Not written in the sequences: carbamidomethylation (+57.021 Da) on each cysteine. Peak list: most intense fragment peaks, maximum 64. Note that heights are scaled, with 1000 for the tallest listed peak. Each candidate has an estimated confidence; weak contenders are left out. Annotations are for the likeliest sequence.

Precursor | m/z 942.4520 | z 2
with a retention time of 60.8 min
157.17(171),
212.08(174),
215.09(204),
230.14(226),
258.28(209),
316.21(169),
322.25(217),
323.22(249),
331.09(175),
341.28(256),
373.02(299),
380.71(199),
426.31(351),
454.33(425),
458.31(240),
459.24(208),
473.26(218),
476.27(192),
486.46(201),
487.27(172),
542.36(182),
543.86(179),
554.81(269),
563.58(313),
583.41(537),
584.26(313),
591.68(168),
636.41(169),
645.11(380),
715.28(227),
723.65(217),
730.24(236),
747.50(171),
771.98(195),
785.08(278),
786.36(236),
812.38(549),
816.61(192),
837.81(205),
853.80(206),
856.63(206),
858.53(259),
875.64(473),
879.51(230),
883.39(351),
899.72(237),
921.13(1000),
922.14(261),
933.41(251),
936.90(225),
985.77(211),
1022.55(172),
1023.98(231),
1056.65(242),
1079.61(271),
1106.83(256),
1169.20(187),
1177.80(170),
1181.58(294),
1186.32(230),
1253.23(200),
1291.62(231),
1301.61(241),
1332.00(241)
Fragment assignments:
486.46: y4
583.41: y5 +P
985.77: y9
1056.65: y10 +A
230.14: b2 +(carb)-GE
454.33: b4 +SH
1301.61: b12
157.17: y1-H2O
212.08: b2-H2O
426.31: a4
933.41: p-H2O++
Best candidate: (carb)-GESHVDCASLSDPVLVR (confidence 0.65)

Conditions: This sample is of Methylorubrum extorquens PA1 origin. Experimental condition: strain: PA1; material: bacterial cells. Peptides were generated by digestion with trypsin. Spectra from Orbitrap Fusion, fragmentation method HCD. Expect fragment mass errors of up to 0.5 m/z.